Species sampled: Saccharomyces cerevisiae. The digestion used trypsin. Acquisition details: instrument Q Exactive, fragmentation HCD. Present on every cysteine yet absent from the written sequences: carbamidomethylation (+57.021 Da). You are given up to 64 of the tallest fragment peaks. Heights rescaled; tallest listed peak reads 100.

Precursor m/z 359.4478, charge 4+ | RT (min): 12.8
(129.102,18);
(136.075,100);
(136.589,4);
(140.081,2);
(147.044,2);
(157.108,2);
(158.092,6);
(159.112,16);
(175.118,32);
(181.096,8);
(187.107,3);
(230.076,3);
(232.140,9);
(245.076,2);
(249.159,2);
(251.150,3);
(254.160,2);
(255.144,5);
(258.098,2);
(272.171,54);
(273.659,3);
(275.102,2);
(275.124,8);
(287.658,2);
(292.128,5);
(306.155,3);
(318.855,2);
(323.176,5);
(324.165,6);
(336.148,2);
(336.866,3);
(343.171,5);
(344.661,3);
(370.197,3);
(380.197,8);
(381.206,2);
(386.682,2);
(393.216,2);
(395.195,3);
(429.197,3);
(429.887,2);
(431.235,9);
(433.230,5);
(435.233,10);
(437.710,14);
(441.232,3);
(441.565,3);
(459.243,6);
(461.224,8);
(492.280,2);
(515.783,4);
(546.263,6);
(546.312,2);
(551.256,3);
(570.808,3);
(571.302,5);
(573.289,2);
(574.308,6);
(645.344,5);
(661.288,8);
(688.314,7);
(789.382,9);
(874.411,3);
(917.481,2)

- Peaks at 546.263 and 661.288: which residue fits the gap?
  The difference is 115.025, which corresponds to aspartate (D), residue mass 115.027.

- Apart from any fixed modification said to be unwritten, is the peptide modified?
  No modification to report.

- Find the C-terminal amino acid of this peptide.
  Arginine (R)

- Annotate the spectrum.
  [(175.118, "y1+"), (232.140, "y2+"), (431.235, "y4+"), (546.263, "y5+"), (661.288, "y6+"), (789.382, "y7+"), (395.195, "y7++"), (917.481, "y8+"), (459.243, "y8++"), (515.783, "y9++"), (441.232, "y11+++"), (157.108, "y1-H2O+"), (158.092, "y1-NH3+"), (343.171, "y3-NH3+"), (386.682, "y7-NH3++"), (570.808, "y10-H2O++"), (571.302, "y10-NH3++"), (249.159, "a2+"), (292.128, "internal YQ"), (136.075, "imm. Y"), (441.565, "y11+++ isotope")]

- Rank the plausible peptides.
  IYQLKKDDAQGR (confidence 0.99)

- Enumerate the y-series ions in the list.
  y1, y2, y4, y5, y6, y7, y8, y9 and y11.

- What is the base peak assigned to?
  m/z 136.075 is labelled imm. Y, which refers to the immonium ion of tyrosine.

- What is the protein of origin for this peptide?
  Dolichyl-diphosphooligosaccharide--protein glycosyltransferase subunit STT3 (STT3, P39007), residues 679 to 690.